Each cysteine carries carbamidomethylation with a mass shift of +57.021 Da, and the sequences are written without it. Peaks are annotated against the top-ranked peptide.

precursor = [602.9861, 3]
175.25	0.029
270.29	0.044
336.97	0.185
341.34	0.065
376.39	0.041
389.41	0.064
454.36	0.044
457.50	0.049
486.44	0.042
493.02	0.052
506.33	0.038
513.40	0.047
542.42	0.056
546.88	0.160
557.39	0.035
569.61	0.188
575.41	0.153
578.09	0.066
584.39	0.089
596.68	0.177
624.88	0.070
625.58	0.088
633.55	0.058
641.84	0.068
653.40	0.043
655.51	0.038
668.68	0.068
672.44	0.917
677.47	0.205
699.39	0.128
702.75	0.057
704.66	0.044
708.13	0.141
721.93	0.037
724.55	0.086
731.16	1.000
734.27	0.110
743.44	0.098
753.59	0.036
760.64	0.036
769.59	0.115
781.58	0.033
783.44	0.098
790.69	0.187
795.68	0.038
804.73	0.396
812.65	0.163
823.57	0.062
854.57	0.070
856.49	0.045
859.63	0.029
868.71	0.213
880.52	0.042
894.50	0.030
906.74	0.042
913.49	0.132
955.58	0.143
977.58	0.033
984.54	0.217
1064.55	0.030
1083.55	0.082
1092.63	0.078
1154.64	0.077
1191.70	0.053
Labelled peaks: 175.25 is y1 | 376.39 is y4 | 513.40 is y5 | 584.39 is y6 | 699.39 is y7 | 812.65 is y8 | 913.49 is y9 | 457.50 is y9++ | 984.54 is y10 | 493.02 is y10++ | 1083.55 is y11 | 542.42 is y11++ | 1154.64 is y12 | 578.09 is y12++ | 641.84 is y13++ | 677.47 is y14++ | 734.27 is y15++ | 769.59 is y16++ | 804.73 is y17++ | 270.29 is b3 | 341.34 is b4 | 454.36 is b5 | 653.40 is b7 | 724.55 is b8 | 823.57 is b9 | 894.50 is b10 | 977.58 is b11-H2O | 569.61 is y18+++ or y12-NH3++
Best hit: TPAAIAQAVATLDAHSGGR, probability 99%
Modified residues: none | Elemental formula: C76H127N25O26 | Theoretical neutral mass: 1805.9384 Da | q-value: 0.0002 | Order taken from the database: T1-P2, S16-G18

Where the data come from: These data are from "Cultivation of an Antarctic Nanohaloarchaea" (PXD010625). The sample: run type: fraction series; organism: Candidatus Nanohaloarchaeum antarcticus with Halorubrum lacusprofundi (enrichment co-culture); material: cells (whole cell protein extract); extract: SDS-PAGE gel slice, in-gel trypsin digest; fraction: gel slice below 52 kDa. Digestion enzyme: trypsin. Measurements were performed with Orbitrap Fusion Lumos as the instrument. The fragment scans are low resolution (about ±0.5 m/z).